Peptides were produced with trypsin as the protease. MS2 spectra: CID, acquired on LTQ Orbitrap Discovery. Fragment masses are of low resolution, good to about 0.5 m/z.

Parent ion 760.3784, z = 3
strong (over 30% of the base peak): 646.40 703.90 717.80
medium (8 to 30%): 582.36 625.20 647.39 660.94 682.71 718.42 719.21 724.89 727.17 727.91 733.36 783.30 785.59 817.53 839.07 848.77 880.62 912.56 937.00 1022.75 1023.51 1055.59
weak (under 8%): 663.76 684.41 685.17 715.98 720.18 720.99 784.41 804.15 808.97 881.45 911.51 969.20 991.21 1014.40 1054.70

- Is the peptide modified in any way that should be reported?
  Yes, report oxidation on M6 and oxidation on M18.

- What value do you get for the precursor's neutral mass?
  That works out to 2278.113 Da: (m/z − 1.00728) × 3.

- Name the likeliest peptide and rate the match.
  GLGDIM[Oxidation]NNKVFYQHPNLM[Oxidation]R
Estimated confidence: near certain

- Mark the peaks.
  646.40 is y5, 647.39 is y5 M+1, 660.94 is y10++, 703.90 is y17+++, 724.89 is y11++, 783.30 is y6, 784.41 is y6 M+1, 817.53 is b14++, 839.07 is y13++, 911.51 is y7, 912.56 is y14++, 969.20 is y15++

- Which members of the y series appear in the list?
  y5, y6, y7, y10, y11, y13, y14, y15 and y17.

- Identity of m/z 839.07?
  At m/z 839.07: y13++, corresponding to the last 13 residues (NNKVFYQHPNLMR), charge 2+.

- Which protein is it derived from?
  Ryanodine receptor 2 (Ryr2, E9Q401), residues 2144 to 2162 (other genes whose proteins hold it: 1).